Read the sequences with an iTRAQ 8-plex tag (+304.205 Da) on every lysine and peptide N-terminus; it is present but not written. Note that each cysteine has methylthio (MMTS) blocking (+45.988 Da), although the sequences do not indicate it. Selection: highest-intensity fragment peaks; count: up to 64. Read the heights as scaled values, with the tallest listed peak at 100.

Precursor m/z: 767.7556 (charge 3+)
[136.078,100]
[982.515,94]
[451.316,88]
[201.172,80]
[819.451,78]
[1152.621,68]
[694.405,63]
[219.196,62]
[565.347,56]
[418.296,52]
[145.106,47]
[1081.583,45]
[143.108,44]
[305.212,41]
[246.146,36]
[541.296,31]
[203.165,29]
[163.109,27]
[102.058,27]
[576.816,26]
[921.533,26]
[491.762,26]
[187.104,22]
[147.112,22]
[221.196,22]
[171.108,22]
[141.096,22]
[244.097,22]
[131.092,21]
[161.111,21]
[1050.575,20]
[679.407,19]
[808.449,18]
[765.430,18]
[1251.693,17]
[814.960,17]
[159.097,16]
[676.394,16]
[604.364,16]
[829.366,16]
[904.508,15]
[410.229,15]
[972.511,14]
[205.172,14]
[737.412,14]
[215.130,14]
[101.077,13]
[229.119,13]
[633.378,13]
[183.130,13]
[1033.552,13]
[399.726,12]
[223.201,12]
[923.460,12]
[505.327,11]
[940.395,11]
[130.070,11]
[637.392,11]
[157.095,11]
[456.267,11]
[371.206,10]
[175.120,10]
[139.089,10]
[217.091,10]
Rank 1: LSQGEYVAVENIENK
ID confidence: 99%
PTMs: only the fixed ones
Formula: C87[13C]14H165N25[15N]2O33
Interpreted peaks: 136.078 immonium Y; 229.119 VE internal; 305.212 tag ion; 418.296 b1; 451.316 y1; 505.327 b2; 676.394 y3-H2O; 694.405 y3; 819.451 b5; 904.508 y5-NH3; 921.533 y5; 982.515 b6; 1033.552 y6-NH3; 1050.575 y6; 1081.583 b7; 1152.621 b8; 1251.693 b9

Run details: The study's record names Lupinus albus and Lupinus mutabilis. Axes ground in liquid nitrogen, Tris buffer extraction, TCA/acetone precipitation, FASP digestion, iTRAQ 8plex labelling, pooled, high-pH reversed-phase fractionation (25 fractions), LC-MS/MS on Q Exactive. Sample details: material: embryonic axes; time: 96 h in vitro culture; medium: Heller medium. The enzyme used for digestion was trypsin. The instrument in this experiment was Q Exactive.